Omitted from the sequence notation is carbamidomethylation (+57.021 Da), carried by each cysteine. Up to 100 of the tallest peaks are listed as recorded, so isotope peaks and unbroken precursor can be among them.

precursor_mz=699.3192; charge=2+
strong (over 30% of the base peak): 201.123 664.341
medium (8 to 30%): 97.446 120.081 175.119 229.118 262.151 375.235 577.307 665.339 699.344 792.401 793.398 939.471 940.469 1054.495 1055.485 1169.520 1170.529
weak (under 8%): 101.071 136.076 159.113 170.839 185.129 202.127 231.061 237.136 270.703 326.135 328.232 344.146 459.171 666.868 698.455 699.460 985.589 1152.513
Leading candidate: DLDDFQSW[Oxidation]LSR, probability 90%
Modified residues: oxidation on W8
Elemental formula: C61H88N16O22
Species: Mus musculus
Stretches of unproven order: D1-L2
Fragment ions: [(175.119, "y_1"), (262.151, "y_2"), (375.235, "y_3"), (577.307, "y_4"), (664.341, "y_5"), (792.401, "y_6"), (939.471, "y_7"), (1054.495, "y_8"), (1169.520, "y_9"), (229.118, "b_2"), (344.146, "b_3"), (459.171, "b_4"), (326.135, "b_3-H2O"), (201.123, "a_2"), (231.061, "int(DD)"), (101.071, "imm Q"), (120.081, "imm F"), (202.127, "a_2 M+1"), (665.339, "y_5 M+1"), (793.398, "y_6 M+1"), (940.469, "y_7 M+1"), (1170.529, "y_9 M+1")]

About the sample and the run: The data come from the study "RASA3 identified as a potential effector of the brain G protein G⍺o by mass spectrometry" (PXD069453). The sample comes from Mus musculus. The sample: material: whole brain lysate immunoprecipitate; treatment: control IgG IP; extract: gel plug in-gel tryptic digest. The peptides come from proteins digested with trypsin. How were the spectra acquired? On Q Exactive Plus, using HCD.